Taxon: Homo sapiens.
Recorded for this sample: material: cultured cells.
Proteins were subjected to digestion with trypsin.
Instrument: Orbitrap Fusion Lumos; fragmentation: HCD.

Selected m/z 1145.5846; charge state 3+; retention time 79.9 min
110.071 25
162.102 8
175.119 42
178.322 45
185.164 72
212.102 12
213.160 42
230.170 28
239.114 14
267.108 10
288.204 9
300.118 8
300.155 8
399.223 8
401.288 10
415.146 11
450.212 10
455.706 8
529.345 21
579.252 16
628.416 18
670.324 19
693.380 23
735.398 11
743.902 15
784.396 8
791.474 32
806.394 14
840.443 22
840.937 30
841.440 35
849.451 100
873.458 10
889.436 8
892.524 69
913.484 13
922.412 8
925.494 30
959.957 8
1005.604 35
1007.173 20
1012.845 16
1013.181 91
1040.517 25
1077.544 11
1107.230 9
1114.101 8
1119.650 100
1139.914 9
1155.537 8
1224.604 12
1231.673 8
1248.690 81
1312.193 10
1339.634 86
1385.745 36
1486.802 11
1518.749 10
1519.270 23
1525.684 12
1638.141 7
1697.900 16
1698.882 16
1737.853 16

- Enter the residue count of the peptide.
  28 residues long.

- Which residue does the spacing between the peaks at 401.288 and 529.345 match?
  The residue matching the gap of 128.057 is glutamine (Q), residue mass 128.059.

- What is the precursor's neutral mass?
  3433.732 Da, i.e. (m/z − 1.00728) × 3.

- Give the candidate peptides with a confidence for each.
  VLADPSDDTK[+229.1629]GFFDPNTHENLTYVQLLR (very high, 99%)

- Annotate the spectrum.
  y14++ = 849.451, y9 = 1119.650, y10 = 1248.690, a2 = 185.164, y7 = 892.524, y1 = 175.119, b2 = 213.160, y11 = 1385.745, y8 = 1005.604, y14-NH3++ M+1 = 841.440, y6 = 791.474, y14-NH3++ = 840.937, intact tag = 230.170, Imm-H = 110.071, y11++ = 693.380, y14-H2O++ = 840.443, y4 = 529.345, y5 = 628.416, y14 = 1697.900, int. PNTHE = 579.252, b14 = 1737.853, y12++ = 743.902, int. TH = 239.114, int. PN = 212.102, int. DPSD = 415.146, y12-NH3++ = 735.398, y12 = 1486.802, int. HE = 267.108, int. PNTH = 450.212, y3 = 401.288, y24++ = 1518.749, y2 = 288.204, p-NH3+++ = 1139.914, b4 = 399.223, int. DPS = 300.118, int. LAD = 300.155, y10-NH3 = 1231.673

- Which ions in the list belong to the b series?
  b2, b4 and b14.

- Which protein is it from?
  Epiplakin (EPPK1, P58107), residues 2375 to 2402.

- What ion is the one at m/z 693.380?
  It is y11++ at m/z 693.380: the last 11 residues (HENLTYVQLLR), charge 2+.